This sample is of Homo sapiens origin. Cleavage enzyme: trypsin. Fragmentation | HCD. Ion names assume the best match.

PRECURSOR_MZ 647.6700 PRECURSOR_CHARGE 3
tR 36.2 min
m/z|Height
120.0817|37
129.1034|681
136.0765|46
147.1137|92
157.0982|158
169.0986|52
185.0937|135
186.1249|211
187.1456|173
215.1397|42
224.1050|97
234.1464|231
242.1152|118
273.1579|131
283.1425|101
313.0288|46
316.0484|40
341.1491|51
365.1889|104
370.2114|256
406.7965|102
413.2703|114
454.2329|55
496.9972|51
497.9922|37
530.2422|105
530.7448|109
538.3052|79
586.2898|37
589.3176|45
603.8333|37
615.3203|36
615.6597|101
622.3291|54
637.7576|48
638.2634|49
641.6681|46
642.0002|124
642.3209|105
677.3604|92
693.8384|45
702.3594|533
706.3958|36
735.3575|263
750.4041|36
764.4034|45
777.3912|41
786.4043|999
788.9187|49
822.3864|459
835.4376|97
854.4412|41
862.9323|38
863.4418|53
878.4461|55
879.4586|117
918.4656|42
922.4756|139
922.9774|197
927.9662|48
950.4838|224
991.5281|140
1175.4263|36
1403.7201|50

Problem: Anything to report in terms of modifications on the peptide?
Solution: No reportable modification.

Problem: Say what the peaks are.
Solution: [(147.1137, "y1 +K"), (234.1464, "y2 +S"), (365.1889, "y3 +M"), (735.3575, "y6 +PSW"), (822.3864, "y7 +S"), (950.4838, "y8 +K"), (589.3176, "y10²⁺ +NL"), (1403.7201, "y12 +PE"), (702.3594, "y12²⁺"), (786.4043, "y14²⁺ +PA"), (922.4756, "y17²⁺ +SGK"), (615.3203, "y17³⁺"), (185.0937, "b2 +PS"), (242.1152, "b3 +G"), (370.2114, "b4 +K"), (538.3052, "b6 +PA"), (764.4034, "b8 +PE"), (878.4461, "b9 +N"), (991.5281, "b10 +L"), (603.8333, "b12²⁺ +KS"), (788.9187, "b15²⁺ +PSW"), (854.4412, "b16²⁺ +M"), (129.1034, "y1-H2O"), (693.8384, "y12-NH3²⁺"), (777.3912, "y14-H2O²⁺"), (224.1050, "b3-H2O"), (157.0982, "a2"), (641.6681, "p-H2O³⁺"), (642.0002, "p-NH3³⁺"), (169.0986, "PA internal"), (186.1249, "GK internal"), (273.1579, "SGK internal"), (341.1491, "PEN internal"), (454.2329, "PENL internal"), (622.3291, "PAPENL internal"), (922.9774, "y17²⁺ M+1")]

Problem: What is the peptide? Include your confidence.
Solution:
* PSGKPAPENLKSPSWMSK, probability 90%